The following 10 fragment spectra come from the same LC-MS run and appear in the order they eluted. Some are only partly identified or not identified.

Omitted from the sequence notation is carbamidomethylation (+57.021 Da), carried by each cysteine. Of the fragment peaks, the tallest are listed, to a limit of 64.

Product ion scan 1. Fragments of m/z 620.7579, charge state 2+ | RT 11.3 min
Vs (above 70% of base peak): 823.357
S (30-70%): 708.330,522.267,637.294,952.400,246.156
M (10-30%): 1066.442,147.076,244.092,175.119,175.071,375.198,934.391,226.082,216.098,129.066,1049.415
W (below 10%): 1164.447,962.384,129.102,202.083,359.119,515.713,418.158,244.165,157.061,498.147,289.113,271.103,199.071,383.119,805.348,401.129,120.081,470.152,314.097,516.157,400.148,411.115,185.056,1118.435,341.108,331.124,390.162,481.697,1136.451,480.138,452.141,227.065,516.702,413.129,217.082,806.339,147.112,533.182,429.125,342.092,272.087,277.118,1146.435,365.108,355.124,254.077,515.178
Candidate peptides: not identified

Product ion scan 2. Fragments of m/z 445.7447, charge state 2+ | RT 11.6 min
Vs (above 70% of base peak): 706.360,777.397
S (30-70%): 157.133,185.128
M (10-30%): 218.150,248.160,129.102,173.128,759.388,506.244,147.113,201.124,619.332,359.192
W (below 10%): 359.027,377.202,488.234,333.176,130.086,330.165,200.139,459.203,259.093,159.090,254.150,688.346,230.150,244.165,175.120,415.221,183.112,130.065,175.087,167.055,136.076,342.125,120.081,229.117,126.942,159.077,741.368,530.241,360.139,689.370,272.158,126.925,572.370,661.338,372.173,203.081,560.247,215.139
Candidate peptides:
#1 IASLEETK, secure, 99%
PTMs: none
Monoisotopic mass: 889.4757 Da
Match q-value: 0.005
Peak assignments: y1 (147.113), y2 (248.160), y3 (377.202), y4 (506.244), y5 (619.332), y6 (706.360), y7 (777.397), b2 (185.128), b3 (272.158), y1-H2O (129.102), y1-NH3 (130.086), y2-H2O (230.150), y3-H2O (359.192), y4-H2O (488.234), y6-H2O (688.346), y7-H2O (759.388), b3-H2O (254.150), a2 (157.133), a3 (244.165), AS internal (159.077), SL-CO internal (173.128), SL-H2O internal (183.112), SL internal (201.124), EE internal (259.093), SLE internal (330.165), EET internal (360.139), LEE internal (372.173)

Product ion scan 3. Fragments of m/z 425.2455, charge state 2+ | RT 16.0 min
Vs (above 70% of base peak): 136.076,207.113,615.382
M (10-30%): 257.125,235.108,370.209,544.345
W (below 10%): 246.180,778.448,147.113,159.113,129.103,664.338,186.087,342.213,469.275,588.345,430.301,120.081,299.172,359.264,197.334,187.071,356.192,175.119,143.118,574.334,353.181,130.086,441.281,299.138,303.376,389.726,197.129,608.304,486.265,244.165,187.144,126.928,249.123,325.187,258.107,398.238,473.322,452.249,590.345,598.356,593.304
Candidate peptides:
#1 AYANALVK, secure, 99%
PTMs: none
Monoisotopic mass: 848.4756 Da
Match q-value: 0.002
Peak assignments: y1 (147.113), y2 (246.180), y3 (359.264), y4 (430.301), y5 (544.345), y6 (615.382), y7 (778.448), y7 2+ (389.726), b2 (235.108), y1-H2O (129.103), y1-NH3 (130.086), y6-NH3 (598.356), a2 (207.113), AN internal (186.087), ANA internal (257.125), NAL internal (299.172), ANAL internal (370.209), NALV internal (398.238), Y immonium (136.076)

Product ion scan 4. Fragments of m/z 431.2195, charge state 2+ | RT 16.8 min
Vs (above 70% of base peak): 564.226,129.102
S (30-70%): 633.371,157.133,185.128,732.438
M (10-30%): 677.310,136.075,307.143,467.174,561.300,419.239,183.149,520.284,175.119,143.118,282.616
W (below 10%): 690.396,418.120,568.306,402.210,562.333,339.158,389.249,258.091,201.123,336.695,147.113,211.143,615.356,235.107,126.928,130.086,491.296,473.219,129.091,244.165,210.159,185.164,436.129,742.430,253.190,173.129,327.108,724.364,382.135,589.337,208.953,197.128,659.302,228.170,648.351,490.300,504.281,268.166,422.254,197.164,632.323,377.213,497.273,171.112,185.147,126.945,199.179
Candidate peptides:
#1 AIIPCCK, probable, 85%
PTMs: only the fixed ones
Monoisotopic mass: 860.4248 Da
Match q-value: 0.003
Peak assignments: y1 (147.113), y2 (307.143), y3 (467.174), y4 (564.226), y4 2+ (282.616), y5 (677.310), y5 2+ (339.158), b2 (185.128), y1-H2O (129.102), y1-NH3 (130.086), a2 (157.133), IP-CO internal (183.149), IP internal (211.143), PC internal (258.091), PCC internal (418.120)

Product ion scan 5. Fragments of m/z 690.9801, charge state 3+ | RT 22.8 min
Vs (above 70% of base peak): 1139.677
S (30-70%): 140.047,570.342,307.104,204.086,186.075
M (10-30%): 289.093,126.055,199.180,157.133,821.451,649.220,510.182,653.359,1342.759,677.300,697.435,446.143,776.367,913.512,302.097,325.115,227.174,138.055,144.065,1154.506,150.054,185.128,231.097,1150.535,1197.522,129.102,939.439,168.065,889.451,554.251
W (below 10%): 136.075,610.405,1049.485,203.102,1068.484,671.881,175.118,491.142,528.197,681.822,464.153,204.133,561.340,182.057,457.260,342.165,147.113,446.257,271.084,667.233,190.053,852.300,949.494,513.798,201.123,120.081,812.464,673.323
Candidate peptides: no reliable match

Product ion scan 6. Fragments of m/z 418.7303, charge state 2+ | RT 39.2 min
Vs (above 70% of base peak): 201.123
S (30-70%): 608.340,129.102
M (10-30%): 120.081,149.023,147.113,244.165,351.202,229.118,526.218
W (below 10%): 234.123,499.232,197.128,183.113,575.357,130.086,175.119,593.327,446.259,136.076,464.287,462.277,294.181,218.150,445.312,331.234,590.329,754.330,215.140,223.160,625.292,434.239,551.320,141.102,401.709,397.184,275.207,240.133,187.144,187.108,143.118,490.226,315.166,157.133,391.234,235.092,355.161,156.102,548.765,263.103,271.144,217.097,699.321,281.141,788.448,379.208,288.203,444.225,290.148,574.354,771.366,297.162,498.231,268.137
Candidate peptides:
#1 DLGSLGFK, secure, 98%
PTMs: none
Monoisotopic mass: 835.4440 Da
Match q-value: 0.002
Peak assignments: y1 (147.113), y2 (294.181), y3 (351.202), y4 (464.287), y5 (551.320), y6 (608.340), b2 (229.118), y1-H2O (129.102), y1-NH3 (130.086), y6-H2O (590.329), b4-H2O (355.161), a2 (201.123), GSLG internal (315.166), F immonium (120.081)

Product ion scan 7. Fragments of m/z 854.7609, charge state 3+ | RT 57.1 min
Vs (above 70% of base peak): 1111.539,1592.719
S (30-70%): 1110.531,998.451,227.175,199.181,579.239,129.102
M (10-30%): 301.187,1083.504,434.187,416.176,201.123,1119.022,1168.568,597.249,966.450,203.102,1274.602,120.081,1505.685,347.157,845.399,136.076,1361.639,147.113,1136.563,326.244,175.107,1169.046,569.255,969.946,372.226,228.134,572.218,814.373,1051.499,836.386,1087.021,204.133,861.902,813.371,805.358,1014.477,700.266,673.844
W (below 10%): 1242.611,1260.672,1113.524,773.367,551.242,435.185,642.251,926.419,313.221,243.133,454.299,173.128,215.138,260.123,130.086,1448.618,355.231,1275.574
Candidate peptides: no confident match

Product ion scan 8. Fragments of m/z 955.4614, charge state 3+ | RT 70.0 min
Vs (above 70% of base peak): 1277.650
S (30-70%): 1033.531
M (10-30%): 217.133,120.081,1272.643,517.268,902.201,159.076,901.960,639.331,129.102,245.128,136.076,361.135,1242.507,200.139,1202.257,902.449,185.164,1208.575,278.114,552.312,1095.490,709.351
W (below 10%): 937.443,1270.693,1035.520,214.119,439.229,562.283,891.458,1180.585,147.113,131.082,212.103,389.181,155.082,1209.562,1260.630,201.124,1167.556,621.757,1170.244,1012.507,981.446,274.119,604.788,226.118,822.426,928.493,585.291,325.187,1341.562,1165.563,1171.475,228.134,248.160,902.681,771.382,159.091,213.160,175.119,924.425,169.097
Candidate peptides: unassigned

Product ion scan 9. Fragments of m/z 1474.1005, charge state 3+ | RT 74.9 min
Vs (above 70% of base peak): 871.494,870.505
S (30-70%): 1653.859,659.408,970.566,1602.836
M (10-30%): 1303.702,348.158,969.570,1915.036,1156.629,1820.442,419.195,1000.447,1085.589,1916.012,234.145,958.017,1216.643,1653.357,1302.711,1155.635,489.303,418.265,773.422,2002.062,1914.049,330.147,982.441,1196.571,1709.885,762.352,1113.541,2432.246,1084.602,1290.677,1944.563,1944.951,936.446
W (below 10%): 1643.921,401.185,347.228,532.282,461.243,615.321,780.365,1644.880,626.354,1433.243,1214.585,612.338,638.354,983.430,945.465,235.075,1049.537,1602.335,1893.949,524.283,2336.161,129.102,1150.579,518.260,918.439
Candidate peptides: no peptide assigned

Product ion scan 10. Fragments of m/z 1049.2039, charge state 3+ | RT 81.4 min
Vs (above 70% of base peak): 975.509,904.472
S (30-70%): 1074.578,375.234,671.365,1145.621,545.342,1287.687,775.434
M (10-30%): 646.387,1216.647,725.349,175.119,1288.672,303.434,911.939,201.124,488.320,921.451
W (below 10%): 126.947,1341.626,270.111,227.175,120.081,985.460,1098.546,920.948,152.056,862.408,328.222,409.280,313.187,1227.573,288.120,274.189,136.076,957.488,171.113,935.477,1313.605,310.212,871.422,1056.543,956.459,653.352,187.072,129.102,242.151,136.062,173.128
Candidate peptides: no peptide assigned

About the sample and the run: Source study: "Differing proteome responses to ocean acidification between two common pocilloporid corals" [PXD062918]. Sample organism: Stylophora pistillata. Sample conditions: material: whole body tissue; treatment: seawater pCO2 ~940 ppm; time: 62 days; medium: seawater at 28 C; method: Q Exactive HF, label-free. Protease used: trypsin. For these spectra the fragmentation method was HCD.